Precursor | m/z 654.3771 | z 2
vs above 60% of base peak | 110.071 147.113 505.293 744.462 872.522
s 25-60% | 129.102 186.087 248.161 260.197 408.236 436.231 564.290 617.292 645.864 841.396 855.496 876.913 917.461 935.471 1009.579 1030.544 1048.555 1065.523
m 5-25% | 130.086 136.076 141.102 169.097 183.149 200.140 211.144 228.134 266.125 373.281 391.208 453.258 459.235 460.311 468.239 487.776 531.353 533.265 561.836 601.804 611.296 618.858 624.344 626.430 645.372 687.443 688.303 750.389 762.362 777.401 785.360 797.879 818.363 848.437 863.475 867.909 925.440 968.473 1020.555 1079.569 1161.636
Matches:
- ANIHQGGVASLIK	99%
Modifications: none
Elemental formula: C57H98N18O17
Monoisotopic mass: 1306.7357 Da
Intensity explained: 69%
Bond coverage: 11 of 12
Protein match: Probable alpha-L-glutamate ligase (Celly_1153, F0RFN3)
Precursor neutral mass: 1306.740 Da
Residues the ladder does not order: G7-V8
Assigned peaks: imm H 110.071, y1-H2O 129.102, y1-NH3 130.086, y1 147.113, b2 186.087, internal NI-CO 200.140, internal NI 228.134, y2 260.197, internal HQ 266.125, y3 373.281, a4 408.236, b4 436.231, b10-H2O²⁺ 459.235, y4 460.311, b10²⁺ 468.239, y10²⁺ 505.293, y5 531.353, y11²⁺ 561.836, b5 564.290, y12²⁺ 618.858, precursor-H2O²⁺ 645.372, precursor-NH3²⁺ 645.864, y7 687.443, y8 744.462, b8 777.401, b9 848.437, y9-NH3 855.496, y9 872.522, b10-H2O 917.461, b10 935.471, y10 1009.579, a11 1020.555, b11-H2O 1030.544, b11 1048.555, b12 1161.636

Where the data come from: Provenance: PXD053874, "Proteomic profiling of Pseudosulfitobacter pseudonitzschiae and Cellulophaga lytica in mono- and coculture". Organisms in this study: Cellulophaga lytica and Pseudosulfitobacter pseudonitzschiae. Experimental condition: material: cells from agar colonies; medium: RMAR agar (1.2% agar). Enzyme used for proteolysis: trypsin. Fragmentation by HCD; spectra measured on Orbitrap Exploris 480.